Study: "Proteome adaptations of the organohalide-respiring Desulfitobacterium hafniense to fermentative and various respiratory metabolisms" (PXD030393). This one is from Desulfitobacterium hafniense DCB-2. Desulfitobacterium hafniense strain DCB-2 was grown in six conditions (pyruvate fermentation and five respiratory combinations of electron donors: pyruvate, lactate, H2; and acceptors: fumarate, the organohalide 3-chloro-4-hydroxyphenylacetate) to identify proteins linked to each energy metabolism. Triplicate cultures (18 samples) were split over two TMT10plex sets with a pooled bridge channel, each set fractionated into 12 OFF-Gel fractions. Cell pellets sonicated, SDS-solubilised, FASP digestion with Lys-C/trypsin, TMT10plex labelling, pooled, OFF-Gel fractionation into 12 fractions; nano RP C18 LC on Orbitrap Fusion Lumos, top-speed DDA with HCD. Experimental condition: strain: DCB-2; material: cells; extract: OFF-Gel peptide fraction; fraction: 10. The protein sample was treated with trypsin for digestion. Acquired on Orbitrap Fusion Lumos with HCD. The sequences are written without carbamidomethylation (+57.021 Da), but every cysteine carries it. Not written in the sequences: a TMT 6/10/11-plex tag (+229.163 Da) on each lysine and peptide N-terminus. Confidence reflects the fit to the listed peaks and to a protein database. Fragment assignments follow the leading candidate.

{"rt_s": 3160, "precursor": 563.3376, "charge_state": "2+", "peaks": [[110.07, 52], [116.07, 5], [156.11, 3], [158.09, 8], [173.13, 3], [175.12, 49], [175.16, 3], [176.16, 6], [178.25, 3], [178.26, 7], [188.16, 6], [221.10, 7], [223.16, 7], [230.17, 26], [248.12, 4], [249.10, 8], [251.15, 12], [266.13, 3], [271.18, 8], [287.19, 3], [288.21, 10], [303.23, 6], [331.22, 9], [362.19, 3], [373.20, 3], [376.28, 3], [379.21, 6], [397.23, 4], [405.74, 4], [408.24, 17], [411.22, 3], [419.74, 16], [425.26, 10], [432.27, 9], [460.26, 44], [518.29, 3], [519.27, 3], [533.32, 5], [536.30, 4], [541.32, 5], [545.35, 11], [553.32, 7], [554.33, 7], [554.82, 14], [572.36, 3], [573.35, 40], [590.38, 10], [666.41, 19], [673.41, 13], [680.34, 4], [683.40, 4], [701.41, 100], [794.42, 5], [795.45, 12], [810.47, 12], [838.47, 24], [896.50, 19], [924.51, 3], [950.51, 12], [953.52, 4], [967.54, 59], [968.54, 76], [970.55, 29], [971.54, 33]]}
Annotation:
immonium H	110.07
y1-NH3+	158.09
y1+	175.12
internal HL-CO	223.16
intact tag	230.17
internal HL	251.15
internal QH	266.13
y2-NH3+	271.18
y2+	288.21
a1+	303.23
b1+	331.22
internal IQH	379.21
y3-NH3+	408.24
b5-NH3++	411.22
b5++	419.74
y3+	425.26
a2+	432.27
b2+	460.26
y4-NH3+	536.30
a3+	545.35
y4+	553.32
parent-H2O++	554.33
parent-NH3++	554.82
b3+	573.35
y5+	666.41
a4+	673.41
b4-H2O+	683.40
b4+	701.41
y6+	795.45
a5+	810.47
b5+	838.47
Assignment: TEIQHLR - 99%
Modified residues: only the fixed ones; Monoisotopic mass: 1124.6505 Da; Explained intensity: 62%; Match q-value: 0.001; Protein match: Pseudouridine synthase (Dhaf_3411, B8FPJ7); Protein positions: 243-249; Taxon: Desulfitobacterium hafniense; Measured neutral mass: 1124.661 Da; Residues the ladder does not order: none